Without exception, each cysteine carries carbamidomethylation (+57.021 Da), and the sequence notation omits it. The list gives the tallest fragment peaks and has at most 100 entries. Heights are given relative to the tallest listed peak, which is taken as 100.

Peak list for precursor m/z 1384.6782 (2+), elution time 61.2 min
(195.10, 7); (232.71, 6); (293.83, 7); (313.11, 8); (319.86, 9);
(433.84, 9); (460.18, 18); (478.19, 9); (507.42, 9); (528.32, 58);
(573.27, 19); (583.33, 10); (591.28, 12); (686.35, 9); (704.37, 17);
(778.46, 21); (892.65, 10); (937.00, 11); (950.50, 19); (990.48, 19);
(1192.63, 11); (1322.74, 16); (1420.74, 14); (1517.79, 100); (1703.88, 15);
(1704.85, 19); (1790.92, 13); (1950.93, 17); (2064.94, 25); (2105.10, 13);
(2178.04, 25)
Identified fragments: 313.11 b4-H2O, 460.18 b5-H2O, 478.19 b5, 528.32 y5, 573.27 b6-H2O, 591.28 b6, 686.35 b7-H2O, 704.37 b7, 778.46 y7, 950.50 y9, 1192.63 y11, 1420.74 y13, 1517.79 y14, 1703.88 y15, 1790.92 y16, 1950.93 y17, 2178.04 y19
Best match: DGGTFLLNCSWPVEEIGDHLPGQVK
Match confidence: secure, 99%
Theoretical neutral mass: 2767.3276 Da; Matched intensity: 69%; Backbone bonds with an ion: 12 of 24; Protein: Pyruvate:ferredoxin oxidoreductase (nifJ, B0MBA7); Location: 502-526; Protein's organism: Anaerostipes caccae; Neutral mass: 2767.342 Da

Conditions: The study's record names Anaerostipes caccae and Pseudoramibacter alactolyticus. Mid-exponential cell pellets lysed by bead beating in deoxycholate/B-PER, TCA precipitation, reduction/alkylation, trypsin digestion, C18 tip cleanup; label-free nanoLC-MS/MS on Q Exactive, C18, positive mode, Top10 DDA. Enzyme: trypsin. The spectra come from Q Exactive, and fragmentation was by HCD.